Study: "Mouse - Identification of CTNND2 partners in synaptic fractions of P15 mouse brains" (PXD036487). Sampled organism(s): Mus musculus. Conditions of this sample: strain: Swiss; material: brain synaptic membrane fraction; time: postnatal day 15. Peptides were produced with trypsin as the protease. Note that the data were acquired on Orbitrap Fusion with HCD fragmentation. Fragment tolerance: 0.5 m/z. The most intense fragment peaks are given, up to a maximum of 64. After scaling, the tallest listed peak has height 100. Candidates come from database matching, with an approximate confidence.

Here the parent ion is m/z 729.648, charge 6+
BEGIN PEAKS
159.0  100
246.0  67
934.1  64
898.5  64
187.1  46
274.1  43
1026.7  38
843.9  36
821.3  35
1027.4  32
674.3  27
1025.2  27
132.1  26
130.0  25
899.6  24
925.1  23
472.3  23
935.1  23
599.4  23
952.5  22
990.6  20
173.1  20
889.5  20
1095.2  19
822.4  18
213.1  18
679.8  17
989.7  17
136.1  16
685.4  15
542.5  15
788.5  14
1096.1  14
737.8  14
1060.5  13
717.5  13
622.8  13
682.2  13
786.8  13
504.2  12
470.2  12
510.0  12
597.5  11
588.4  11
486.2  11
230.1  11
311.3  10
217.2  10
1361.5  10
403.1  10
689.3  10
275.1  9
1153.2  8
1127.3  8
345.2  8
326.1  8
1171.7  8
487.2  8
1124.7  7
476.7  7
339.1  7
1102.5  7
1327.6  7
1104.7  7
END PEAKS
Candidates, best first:
- SWETLPFGHTHFDYSGDAASIWASGGHMDQMMFSDHSTK at M+1 | high
Mods: none
Chemical formula: C193H267N51O61S3
Bonds covered: 14 of 38
From protein: Rap guanine nucleotide exchange factor 2 (Rapgef2, Q8CHG7)
Protein positions: 1267-1305
Protein's organism: Mus musculus
Neutral mass: 4371.844 Da (M+1 peak)
Order not shown by the fragments: S1-W2, L5-Y14, S15-D17, S20-W22, S24-Q30, S34-D35, H36-K39
Ions assigned: [(472.3, "y4"), (674.3, "y6"), (821.3, "y7"), (952.5, "y8"), (476.7, "y8^2"), (542.5, "y9^2"), (898.5, "y16^2"), (934.1, "y17^2"), (1127.3, "y20^2"), (1327.6, "y25^2"), (274.1, "b2"), (403.1, "b3"), (504.2, "b4"), (989.7, "b17^2"), (1025.2, "b18^2"), (1060.5, "b19^2"), (130.0, "y1-17"), (230.1, "y2-18"), (486.2, "b4-18"), (1095.2, "b20-18^2"), (246.0, "a2"), (1027.4, "y28^3 or y18^2"), (136.1, "immonium Y"), (159.0, "immonium W"), (822.4, "y7 13C")]